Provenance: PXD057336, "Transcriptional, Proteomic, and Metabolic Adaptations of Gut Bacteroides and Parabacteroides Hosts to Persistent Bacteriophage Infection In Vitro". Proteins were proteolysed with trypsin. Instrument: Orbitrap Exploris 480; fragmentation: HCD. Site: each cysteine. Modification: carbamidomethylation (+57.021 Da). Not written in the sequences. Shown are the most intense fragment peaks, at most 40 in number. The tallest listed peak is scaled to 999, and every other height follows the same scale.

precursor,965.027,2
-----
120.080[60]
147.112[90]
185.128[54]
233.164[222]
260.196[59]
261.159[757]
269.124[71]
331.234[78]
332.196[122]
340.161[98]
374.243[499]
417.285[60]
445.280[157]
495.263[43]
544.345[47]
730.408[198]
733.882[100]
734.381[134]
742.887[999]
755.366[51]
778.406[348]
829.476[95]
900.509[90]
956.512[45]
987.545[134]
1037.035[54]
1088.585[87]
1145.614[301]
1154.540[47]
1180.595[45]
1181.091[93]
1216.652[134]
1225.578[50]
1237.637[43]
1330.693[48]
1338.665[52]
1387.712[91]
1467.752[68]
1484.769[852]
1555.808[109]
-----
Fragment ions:
147.112,y1
260.196,y2
331.234,y3
544.345,y5
730.408,y7
829.476,y8
900.509,y9
987.545,y10
1088.585,y11
1145.614,y12
1216.652,y13
1330.693,y14
1387.712,y15
1484.769,y16
742.887,y16²⁺
1555.808,y17
778.406,y17²⁺
261.159,b2
374.243,b3
445.280,b4
1467.752,y16-NH3
733.882,y16-H2O²⁺
734.381,y16-NH3²⁺
233.164,a2
417.285,a4
956.512,p-NH3²⁺
185.128,internal IA
269.124,internal PGN
332.196,internal FIA
340.161,internal APGN
120.080,F immonium
Possible identities:
1. LFIAPGNAGTSAVGENVAIK (99%)
PTMs: none | Chemical formula: C86H141N23O27 | Explained intensity: 93% | Bonds covered: 16 of 19 | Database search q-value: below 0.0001